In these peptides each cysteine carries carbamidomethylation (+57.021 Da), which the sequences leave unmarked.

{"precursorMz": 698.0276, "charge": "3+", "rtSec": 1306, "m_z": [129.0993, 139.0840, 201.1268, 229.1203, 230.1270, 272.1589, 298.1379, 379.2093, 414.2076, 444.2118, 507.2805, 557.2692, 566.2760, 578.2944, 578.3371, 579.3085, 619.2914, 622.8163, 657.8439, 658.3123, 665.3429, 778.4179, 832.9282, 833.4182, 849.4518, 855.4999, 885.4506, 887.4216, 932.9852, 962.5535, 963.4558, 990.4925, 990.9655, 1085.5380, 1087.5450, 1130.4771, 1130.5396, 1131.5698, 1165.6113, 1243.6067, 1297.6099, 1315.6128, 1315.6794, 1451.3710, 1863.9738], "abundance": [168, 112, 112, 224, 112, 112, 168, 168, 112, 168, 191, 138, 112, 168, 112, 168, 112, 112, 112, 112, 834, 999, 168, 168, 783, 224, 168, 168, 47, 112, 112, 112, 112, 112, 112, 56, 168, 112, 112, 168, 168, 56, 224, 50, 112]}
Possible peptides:
- LDSIENKTDNLAISAQGFR (prob. 0.90)
Modified residues: none
Formula: C89H146N26O32
Monoisotopic mass: 2091.0596 Da
Error: +0.6 ppm
Matched intensity: 54%
Backbone bonds with an ion: 7 of 18
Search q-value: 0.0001
Precursor neutral mass: 2091.061 Da
Stretches of unproven order: L1-D2, S3-N10, A15-Q16, G17-R19
Labelled peaks:
778.42: y7+
665.34: y6+
849.45: y8+
229.12: b2+
298.14: b3-H2O+
379.21: y3+
444.21: SIEN internal
578.29: y5+
1130.54: b10+
1243.61: b11+
1297.61: b12-NH3+
201.13: a2+
272.16: AIS internal
962.55: y9+
1863.97: y17+

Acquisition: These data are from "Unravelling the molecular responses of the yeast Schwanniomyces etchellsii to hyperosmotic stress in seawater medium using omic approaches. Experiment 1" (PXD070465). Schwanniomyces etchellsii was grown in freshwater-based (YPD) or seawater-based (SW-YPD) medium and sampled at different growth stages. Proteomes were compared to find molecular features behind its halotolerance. Sample details: organism: Schwanniomyces etchellsii; strain: CECT 11406; material: yeast cells. The protease here was trypsin. MS instrument: TripleTOF 6600+.